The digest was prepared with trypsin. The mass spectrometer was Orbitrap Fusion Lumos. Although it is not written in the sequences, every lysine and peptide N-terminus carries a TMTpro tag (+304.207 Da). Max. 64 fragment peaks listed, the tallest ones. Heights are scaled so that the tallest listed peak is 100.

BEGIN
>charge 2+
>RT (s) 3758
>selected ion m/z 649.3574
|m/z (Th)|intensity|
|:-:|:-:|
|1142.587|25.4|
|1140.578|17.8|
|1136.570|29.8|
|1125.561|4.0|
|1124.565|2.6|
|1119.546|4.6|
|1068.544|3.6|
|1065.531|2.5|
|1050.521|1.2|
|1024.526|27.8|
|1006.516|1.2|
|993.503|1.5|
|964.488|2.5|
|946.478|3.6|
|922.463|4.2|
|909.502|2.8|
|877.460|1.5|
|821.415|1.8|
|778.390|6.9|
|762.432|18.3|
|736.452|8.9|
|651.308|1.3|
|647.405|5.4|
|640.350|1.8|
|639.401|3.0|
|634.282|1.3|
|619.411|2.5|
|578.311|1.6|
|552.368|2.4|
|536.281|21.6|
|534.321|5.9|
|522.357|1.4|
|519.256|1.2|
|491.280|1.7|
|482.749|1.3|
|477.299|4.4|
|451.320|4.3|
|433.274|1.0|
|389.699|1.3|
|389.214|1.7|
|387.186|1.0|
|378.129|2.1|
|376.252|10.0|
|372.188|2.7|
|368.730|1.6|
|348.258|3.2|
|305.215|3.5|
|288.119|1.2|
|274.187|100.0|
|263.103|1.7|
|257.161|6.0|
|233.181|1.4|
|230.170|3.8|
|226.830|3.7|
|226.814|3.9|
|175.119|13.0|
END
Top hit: ATGIDFDVR (99%)
Chemical formula: C51[13C]7H93N13[15N]2O18
Precursor error: +0.3 ppm
Share of listed intensity explained: 62%
Bond coverage: 8 of 8
Residues the ladder does not order: none
Peaks accounted for:
y1: 175.119
y2-NH3: 257.161
internal DF: 263.103
y2: 274.187
cleaved tag: 305.215
a1: 348.258
y3-NH3: 372.188
b1: 376.252
internal DFD: 378.129
internal TGID: 387.186
y3: 389.214
b2: 477.299
y4-NH3: 519.256
b3: 534.321
y4: 536.281
a4: 619.411
y5-NH3: 634.282
precursor-H2O++: 640.350
b4: 647.405
y5: 651.308
b5: 762.432
y7: 821.415
b6: 909.502
y8: 922.463
b7-H2O: 1006.516
b7: 1024.526